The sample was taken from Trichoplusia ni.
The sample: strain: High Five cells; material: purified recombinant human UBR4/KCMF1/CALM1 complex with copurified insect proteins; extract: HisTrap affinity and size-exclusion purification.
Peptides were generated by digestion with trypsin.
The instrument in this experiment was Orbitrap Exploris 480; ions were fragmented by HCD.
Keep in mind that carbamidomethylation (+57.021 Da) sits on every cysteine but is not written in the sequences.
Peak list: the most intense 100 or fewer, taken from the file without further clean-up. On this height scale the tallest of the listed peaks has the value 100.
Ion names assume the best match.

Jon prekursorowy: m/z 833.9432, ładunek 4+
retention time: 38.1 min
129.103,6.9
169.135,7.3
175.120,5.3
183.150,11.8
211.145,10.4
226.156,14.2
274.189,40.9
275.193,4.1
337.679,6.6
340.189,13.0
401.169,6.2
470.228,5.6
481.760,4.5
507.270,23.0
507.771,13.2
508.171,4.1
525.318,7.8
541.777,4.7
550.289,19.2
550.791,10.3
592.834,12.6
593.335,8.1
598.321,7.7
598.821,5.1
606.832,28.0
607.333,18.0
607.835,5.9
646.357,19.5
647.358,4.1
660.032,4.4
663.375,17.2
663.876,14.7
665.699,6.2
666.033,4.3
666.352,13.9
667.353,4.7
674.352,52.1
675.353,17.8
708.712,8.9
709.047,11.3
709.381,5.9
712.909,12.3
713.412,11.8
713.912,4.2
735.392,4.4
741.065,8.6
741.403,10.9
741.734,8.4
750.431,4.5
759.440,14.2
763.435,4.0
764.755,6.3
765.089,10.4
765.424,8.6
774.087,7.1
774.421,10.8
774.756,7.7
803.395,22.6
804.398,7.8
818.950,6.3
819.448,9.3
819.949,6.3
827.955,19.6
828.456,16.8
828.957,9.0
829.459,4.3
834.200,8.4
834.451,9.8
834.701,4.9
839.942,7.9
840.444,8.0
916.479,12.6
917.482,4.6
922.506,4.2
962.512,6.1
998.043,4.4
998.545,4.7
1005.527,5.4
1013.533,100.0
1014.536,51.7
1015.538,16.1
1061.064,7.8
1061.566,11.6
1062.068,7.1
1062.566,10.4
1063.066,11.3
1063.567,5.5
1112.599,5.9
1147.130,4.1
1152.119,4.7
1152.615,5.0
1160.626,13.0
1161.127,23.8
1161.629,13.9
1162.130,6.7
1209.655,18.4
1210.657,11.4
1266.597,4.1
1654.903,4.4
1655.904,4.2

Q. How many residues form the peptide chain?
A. Its length is 30 residues.

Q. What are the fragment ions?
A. [(175.12, "y1"), (183.15, "PL-CO internal"), (211.15, "PL internal"), (226.16, "PK internal"), (274.19, "y2"), (275.19, "y2+i"), (337.68, "y6^2"), (340.19, "PLE internal"), (401.17, "PTSD internal"), (470.23, "EPKD internal"), (481.76, "b9^2"), (507.27, "y9^2"), (507.77, "y9^2+i"), (525.32, "b5"), (541.78, "b10-NH3^2"), (550.29, "b10^2"), (550.79, "b10^2+i"), (598.32, "b11-NH3^2"), (598.82, "b11-NH3^2+i"), (606.83, "b11^2"), (607.33, "b11^2+i"), (607.84, "b11^2+2i"), (663.38, "b12^2"), (663.88, "b12^2+i"), (665.70, "b18^3"), (666.03, "b18^3+i"), (666.35, "PKDEPV internal"), (667.35, "PKDEPV internal+i"), (674.35, "y6"), (675.35, "y6+i"), (708.71, "b19^3"), (709.05, "b19^3+i"), (709.38, "b19^3+2i"), (712.91, "b13^2"), (713.41, "b13^2+i"), (713.91, "b13^2+2i"), (741.07, "b20^3"), (741.40, "b20^3+i"), (741.73, "b20^3+2i"), (750.43, "b7"), (763.44, "b14^2"), (774.09, "b21^3"), (774.42, "b21^3+i"), (774.76, "b21^3+2i"), (803.40, "y7"), (804.40, "y7+i"), (818.95, "b15-H2O^2"), (819.45, "b15-NH3^2"), (819.95, "b15-NH3^2+i"), (827.96, "b15^2"), (828.46, "b15^2+i"), (828.96, "b15^2+2i"), (829.46, "b15^2+3i"), (839.94, "y15^2"), (840.44, "y15^2+i"), (916.48, "y8"), (917.48, "y8+i"), (962.51, "b9"), (998.04, "b18^2"), (998.55, "b18^2+i"), (1013.53, "y9"), (1014.54, "y9+i"), (1015.54, "y9+2i"), (1061.06, "y19^2"), (1061.57, "y19^2+i"), (1062.07, "y19^2+2i"), (1062.57, "y19^2+3i"), (1112.60, "y10"), (1152.12, "b21-NH3^2"), (1152.62, "b21-NH3^2+i"), (1160.63, "b21^2"), (1161.13, "b21^2+i"), (1161.63, "b21^2+2i"), (1162.13, "b21^2+3i"), (1209.66, "y11"), (1210.66, "y11+i"), (1654.90, "b15"), (1655.90, "b15+i")]

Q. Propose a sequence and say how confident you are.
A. NGPKKPQPDHILVTEPKDEPVPLEPTSDVR 99%

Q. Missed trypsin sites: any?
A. The number of missed sites is 2: after K4 and K17.